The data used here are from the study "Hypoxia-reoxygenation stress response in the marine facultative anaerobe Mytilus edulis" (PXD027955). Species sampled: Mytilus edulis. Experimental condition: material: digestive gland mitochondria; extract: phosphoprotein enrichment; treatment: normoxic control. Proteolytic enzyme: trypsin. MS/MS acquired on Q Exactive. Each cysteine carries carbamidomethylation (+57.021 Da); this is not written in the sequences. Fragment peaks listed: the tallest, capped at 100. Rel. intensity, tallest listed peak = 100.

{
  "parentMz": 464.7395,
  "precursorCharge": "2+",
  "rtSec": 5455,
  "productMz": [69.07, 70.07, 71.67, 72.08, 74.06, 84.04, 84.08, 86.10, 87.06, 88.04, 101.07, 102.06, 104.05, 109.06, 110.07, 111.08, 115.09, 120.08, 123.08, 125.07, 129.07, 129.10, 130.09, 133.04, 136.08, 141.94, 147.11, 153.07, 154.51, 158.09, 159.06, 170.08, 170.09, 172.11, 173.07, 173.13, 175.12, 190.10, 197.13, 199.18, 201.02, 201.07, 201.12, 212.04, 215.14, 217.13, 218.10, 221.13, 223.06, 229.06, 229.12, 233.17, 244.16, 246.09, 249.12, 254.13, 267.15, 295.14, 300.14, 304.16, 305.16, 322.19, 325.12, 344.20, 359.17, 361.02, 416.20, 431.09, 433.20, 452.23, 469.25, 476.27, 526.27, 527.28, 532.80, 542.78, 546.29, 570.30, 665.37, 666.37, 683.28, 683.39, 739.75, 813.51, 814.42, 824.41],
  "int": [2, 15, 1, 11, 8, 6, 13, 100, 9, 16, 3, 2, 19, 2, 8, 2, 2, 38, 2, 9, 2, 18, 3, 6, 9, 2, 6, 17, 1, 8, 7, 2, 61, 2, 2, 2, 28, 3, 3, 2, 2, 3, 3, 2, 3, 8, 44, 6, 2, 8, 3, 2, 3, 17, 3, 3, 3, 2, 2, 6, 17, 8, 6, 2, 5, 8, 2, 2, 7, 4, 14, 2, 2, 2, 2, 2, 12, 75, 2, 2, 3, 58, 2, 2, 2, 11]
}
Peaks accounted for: 175.12 y1 +R, 322.19 y2 +F, 469.25 y3 +F, 570.30 y4 +T, 683.39 y5 +I, 814.42 y6 +M, 246.09 b2 +NM, 359.17 b3 +I, 158.09 y1-NH3, 305.16 y2-NH3, 452.23 y3-NH3, 665.37 y5-H2O, 229.06 b2-NH3, 87.06 a1, 218.10 a2, 197.13 internal-IT-H2O, 215.14 internal-IT, 221.13 internal-TF-CO, 249.12 internal-TF, 267.15 internal-FF-CO, 295.14 internal-FF, 74.06 Imm-T, 86.10 Imm-L/I, 104.05 Imm-M, 120.08 Imm-F
Candidate sequences: {"NMITFFR": 0.99}
Molecular formula: C43H65N11O10S
Calculated mass: 927.4637 Da
Mass error: +0.8 ppm
Matched intensity: 58%
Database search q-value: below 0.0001
Protein match: DUOX (MEDL_49121, A0A8S3TS27)
Order not fixed by the main ion series: none